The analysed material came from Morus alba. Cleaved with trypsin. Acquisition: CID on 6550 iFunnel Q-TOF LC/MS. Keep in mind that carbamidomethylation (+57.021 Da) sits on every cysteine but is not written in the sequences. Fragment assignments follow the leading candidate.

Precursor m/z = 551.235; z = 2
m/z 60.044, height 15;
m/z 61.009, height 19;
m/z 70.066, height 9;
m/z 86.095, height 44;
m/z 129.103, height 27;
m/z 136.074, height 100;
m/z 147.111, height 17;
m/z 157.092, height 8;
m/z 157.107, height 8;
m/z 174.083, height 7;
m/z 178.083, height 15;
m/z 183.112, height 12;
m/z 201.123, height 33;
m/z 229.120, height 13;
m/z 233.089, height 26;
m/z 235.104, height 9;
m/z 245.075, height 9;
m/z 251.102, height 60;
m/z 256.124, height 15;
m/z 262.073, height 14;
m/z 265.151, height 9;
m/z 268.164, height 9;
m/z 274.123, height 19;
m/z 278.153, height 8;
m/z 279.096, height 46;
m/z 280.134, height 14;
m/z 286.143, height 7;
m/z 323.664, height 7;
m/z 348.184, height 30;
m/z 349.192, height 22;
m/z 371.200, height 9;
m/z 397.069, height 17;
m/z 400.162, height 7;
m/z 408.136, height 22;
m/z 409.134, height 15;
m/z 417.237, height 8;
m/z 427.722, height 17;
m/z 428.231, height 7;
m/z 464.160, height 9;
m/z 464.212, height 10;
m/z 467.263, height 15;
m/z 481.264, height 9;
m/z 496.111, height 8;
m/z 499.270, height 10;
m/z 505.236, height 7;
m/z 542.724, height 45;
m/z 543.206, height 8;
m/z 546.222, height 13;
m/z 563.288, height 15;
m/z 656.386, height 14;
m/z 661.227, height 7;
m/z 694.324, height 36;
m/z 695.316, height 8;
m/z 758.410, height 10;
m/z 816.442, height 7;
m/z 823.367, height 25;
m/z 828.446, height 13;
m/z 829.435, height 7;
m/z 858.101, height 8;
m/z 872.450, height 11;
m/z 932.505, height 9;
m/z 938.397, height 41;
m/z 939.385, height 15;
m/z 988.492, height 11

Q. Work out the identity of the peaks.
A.
mz,ion
147.111,y1
278.153,y2
349.192,y3
464.212,y4
563.288,y5
694.324,y6
823.367,y7
938.397,y8
279.096,b2
408.136,b3
129.103,y1-H2O
251.102,a2
542.724,precursor-NH3²⁺
245.075,internal DE
136.074,immonium Y

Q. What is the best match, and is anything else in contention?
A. YDEMVDAMK
Certainty: almost certain
Could also be: none found

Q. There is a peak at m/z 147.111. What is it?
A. m/z 147.111 is assigned as y1, that is, the last residue (K), charge 1+.

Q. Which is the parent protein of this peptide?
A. 14-3-3-like protein D (L484_004812, W9RKB8, Morus notabilis), residues 21 to 29; the same sequence is also encoded elsewhere (other genes: 1).

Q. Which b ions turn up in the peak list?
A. b2 and b3.